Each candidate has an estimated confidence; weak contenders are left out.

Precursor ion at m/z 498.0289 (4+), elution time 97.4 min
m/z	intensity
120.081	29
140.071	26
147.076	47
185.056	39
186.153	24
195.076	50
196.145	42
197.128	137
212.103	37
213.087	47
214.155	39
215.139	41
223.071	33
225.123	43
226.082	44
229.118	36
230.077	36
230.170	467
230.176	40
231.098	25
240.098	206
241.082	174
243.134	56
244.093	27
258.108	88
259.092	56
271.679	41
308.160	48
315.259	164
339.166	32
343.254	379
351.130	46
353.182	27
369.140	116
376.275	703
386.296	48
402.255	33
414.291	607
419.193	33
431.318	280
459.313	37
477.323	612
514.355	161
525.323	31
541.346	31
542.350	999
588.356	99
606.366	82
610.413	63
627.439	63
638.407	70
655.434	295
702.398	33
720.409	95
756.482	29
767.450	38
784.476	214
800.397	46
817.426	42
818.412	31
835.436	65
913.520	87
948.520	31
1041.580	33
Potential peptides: {"[TMT6plex]-IAQLEEQLDNETK[TMT6plex]": 0.99}
Modifications: a TMT 6/10/11-plex tag on the N-terminus and a TMT 6/10/11-plex tag on K13; Chemical formula: C80[13C]8H147N19[15N]2O30; Monoisotopic mass: 1988.0832 Da; Precursor error: +1.7 ppm; Explained intensity: 83%; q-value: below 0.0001; Organism: Homo sapiens; Order not shown by the fragments: none
Ion assignments:
- 213.087: int ET-H2O
- 215.139: int LE-CO
- 225.123: int LE-H2O
- 226.082: int NE-H2O
- 229.118: int LD
- 230.077: int DN
- 230.170: intact tag
- 231.098: int ET
- 240.098: int EQ-H2O
- 241.082: int EE-H2O
- 243.134: int LE
- 244.093: int NE
- 258.108: int EQ
- 259.092: int EE
- 315.259: a1
- 343.254: b1
- 376.275: y1
- 386.296: a2
- 414.291: b2
- 459.313: y2-H2O
- 477.323: y2
- 514.355: a3
- 525.323: b3-NH3
- 542.350: b3
- 588.356: y3-H2O
- 606.366: y3
- 627.439: a4
- 638.407: b4-NH3
- 655.434: b4
- 702.398: y4-H2O
- 720.409: y4
- 756.482: a5
- 767.450: b5-NH3
- 784.476: b5
- 817.426: y5-H2O
- 818.412: y5-NH3
- 835.436: y5
- 913.520: b6
- 948.520: y6
- 1041.580: b7

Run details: The sample comes from Homo sapiens. Conditions of this sample: run type: fraction series; material: cells; fraction: 2. enzyme=trypsin. Spectra were acquired by HCD fragmentation; the instrument was Q Exactive HF.